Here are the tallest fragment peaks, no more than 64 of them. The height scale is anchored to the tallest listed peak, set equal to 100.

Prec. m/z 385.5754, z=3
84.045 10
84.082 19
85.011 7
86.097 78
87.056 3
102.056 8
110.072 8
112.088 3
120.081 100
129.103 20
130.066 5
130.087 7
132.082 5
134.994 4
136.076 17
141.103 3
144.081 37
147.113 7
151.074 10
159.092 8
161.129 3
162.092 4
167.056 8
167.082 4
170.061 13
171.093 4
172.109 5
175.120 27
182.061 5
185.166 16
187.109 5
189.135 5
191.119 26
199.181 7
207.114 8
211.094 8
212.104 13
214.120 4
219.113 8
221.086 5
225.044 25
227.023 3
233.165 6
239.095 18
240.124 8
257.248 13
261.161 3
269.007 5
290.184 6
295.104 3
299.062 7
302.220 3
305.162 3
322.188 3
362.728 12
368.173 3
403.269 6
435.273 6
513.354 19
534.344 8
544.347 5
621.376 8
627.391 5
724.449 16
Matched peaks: y1 +R 175.120 | y4 +PLK 513.354 | y5 +N 627.391 | y6 +P 724.449 | y6(2+) 362.728 | b2 +AF 219.113 | a2 191.119 | Imm-K-NH3 84.082 | Imm-L/I 86.097 | Imm-N 87.056 | Imm-R-NH3 112.088 | Imm-F 120.081
Proposed peptide: AFIVPNPLKR [0.95]
Mods: none | Chemical formula: C55H91N15O12 | Precursor mass error: +6.2 ppm | Share of listed intensity explained: 43% | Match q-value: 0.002 | Precursor neutral mass: 1153.704 Da | Order taken from the database: A1-F2, I3-V4, P7-K9

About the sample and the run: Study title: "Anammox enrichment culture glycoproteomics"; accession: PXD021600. The study's record names Candidatus Kuenenia stuttgartensis and Candidatus Brocadia sapporoensis. Recorded for this sample: material: enrichment culture biomass. Protease used: trypsin. The peptide ions were fragmented by HCD; the mass spectrometer was Q Exactive.